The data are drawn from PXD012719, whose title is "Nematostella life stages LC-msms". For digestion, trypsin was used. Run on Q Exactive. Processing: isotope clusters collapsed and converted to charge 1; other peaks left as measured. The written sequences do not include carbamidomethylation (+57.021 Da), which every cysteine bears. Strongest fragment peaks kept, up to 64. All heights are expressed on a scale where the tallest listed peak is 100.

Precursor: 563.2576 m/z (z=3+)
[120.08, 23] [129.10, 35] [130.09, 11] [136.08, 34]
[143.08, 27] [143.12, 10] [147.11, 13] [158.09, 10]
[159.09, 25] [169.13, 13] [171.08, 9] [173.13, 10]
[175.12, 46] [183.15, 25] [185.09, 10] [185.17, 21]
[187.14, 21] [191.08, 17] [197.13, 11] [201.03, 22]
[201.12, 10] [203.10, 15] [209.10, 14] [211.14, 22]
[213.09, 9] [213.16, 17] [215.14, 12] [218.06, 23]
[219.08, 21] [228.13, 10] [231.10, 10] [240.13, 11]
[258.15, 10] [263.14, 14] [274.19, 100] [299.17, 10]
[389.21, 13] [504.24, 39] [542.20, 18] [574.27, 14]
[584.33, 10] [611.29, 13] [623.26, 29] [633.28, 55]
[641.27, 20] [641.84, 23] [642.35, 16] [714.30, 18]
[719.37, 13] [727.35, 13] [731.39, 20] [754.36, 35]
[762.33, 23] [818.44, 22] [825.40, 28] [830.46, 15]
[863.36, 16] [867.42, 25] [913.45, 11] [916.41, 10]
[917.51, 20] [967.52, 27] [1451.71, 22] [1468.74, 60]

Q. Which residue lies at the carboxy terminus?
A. That is arginine (R).

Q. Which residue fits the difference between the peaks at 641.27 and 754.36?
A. The match is leucine or isoleucine (L/I): gap 113.09, residue mass 113.08.

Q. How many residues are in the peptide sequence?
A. A total of 15 residues.

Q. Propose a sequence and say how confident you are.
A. DMAHSVLATEEDDVR
ID confidence: 99%

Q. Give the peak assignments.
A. 175.12 [y1 +R] | 274.19 [y2 +V] | 389.21 [y3 +D] | 504.24 [y4 +D] | 633.28 [y5 +E] | 762.33 [y6 +E] | 863.36 [y7 +T] | 542.20 [b5] | 641.27 [b6 +V] | 754.36 [b7 +L] | 825.40 [b8 +A] | 158.09 [y1-NH3] | 916.41 [y8-H2O] | 623.26 [b6-H2O] | 219.08 [a2]

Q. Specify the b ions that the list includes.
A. b5, b6, b7 and b8.

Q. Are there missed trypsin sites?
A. No, none.